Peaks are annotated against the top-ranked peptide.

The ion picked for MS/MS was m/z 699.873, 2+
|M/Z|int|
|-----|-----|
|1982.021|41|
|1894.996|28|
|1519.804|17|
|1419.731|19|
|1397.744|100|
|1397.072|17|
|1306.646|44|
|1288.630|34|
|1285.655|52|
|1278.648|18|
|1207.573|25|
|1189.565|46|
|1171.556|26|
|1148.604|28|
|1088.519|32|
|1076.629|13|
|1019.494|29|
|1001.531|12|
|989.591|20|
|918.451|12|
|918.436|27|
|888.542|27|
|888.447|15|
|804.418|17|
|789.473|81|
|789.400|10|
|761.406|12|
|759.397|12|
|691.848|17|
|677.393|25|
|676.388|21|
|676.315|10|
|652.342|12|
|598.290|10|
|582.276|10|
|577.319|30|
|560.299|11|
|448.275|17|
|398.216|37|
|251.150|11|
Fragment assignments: {"b2": 251.150, "b3": 398.216, "y5": 560.299, "y7": 759.397, "y8": 888.447, "y9": 1001.531, "y10": 1148.604, "y11": 1285.655}
Candidate: IHFIEAQDLQGK
ID confidence: 0.99
Elemental formula: C63H99N17O19 | Monoisotopic mass: 1397.7303 Da | Protein's organism: Homo sapiens | Order not fixed by the main ion series: A6-Q7, D8-K12

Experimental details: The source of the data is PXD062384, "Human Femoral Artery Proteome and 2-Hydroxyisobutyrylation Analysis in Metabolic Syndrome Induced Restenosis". The sample is from Homo sapiens. The sample was digested using trypsin. Measurements were performed with timsTOF Pro as the instrument. Note that fragments of known charge are reported as if singly charged.